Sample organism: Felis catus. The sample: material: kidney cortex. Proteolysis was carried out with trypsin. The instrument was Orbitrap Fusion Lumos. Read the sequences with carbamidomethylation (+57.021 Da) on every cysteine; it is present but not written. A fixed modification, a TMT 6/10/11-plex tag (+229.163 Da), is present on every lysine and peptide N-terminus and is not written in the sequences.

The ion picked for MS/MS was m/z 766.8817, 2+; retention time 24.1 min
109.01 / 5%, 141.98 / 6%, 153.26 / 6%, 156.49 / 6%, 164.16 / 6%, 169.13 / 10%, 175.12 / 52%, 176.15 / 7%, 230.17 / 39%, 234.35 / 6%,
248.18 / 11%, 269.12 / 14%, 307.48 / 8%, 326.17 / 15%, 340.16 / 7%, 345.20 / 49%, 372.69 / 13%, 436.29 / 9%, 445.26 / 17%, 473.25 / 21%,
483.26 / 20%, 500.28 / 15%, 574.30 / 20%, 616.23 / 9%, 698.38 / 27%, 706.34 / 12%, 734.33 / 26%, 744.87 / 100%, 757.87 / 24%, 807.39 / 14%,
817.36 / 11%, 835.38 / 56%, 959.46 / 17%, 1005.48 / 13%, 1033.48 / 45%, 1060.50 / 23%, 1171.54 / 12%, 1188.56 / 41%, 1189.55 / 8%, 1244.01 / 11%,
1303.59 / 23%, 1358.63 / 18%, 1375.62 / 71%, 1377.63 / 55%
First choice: DQTCTPTPVER, confident
Modified residues: only the fixed ones; Chemical formula: C60[13C]4H106N17[15N]O23S; Calculated mass: 1531.7503 Da; Error: -1.0 ppm; Backbone bonds with an ion: 7 of 10; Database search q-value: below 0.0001; Taxon: Felis catus; Neutral mass: 1531.749 Da; Order not fixed by the main ion series: P6-T7, P8-E10
Fragment annotation:
mz,ion
835.38,b5
175.12,y1
345.20,b1
1033.48,b7
1188.56,y10
230.17,tag ion
698.38,y6
734.33,b4
757.87,p-H2O 2+
1060.50,y9
473.25,b2
483.26,y4-NH3
574.30,b3
1358.63,b10
445.26,a2
959.46,y8
500.28,y4
326.17,int(PVE)
807.39,a5
1005.48,a7
706.34,a4
1171.54,y10-NH3
817.36,b5-H2O